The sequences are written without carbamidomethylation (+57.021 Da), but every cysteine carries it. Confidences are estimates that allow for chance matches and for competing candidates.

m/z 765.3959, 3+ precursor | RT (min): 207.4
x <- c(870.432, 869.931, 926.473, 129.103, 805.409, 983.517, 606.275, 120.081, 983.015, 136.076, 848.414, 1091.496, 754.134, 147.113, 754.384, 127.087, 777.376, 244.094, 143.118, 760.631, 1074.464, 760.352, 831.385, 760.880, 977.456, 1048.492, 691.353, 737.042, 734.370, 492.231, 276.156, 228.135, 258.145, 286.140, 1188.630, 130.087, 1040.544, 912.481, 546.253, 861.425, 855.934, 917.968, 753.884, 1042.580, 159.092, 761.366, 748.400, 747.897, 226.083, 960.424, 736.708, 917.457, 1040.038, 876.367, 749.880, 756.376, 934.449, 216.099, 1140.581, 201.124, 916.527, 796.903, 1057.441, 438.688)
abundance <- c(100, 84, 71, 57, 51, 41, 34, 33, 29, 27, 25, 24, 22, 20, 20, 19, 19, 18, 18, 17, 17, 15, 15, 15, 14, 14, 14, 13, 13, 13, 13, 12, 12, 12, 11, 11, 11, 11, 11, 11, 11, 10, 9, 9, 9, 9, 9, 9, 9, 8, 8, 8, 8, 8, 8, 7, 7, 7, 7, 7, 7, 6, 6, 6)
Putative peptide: INNELTNENLAQPNIKPDEK
How sure: probable
Molecular formula: C97H160N28O36; Calculated monoisotopic mass: 2293.1550 Da; Explained intensity: 18%; Bonds covered: 7 of 19; Measured neutral mass: 2293.166 Da; Stretches of unproven order: I1-N2, N3-E4, E8-D18
Assigned peaks: y1+ 147.113, y2+ 276.156, y13++ 748.400, y14++ 805.409, y15++ 855.934, y16++ 912.481, b2+ 228.135, y1-H2O+ 129.103, y1-NH3+ 130.087, y2-H2O+ 258.145, y14-NH3++ 796.903

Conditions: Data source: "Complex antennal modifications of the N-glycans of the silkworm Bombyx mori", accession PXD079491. The material is from Bombyx mori. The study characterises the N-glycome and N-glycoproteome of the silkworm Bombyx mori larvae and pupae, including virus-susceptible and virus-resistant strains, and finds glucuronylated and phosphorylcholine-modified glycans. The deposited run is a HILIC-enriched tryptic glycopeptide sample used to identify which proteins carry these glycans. Recorded for this sample: extract: HILIC glycopeptide enrichment, trypsin in-solution digest. Proteolysis: trypsin. Fragmentation by HCD; spectra measured on Q Exactive HF.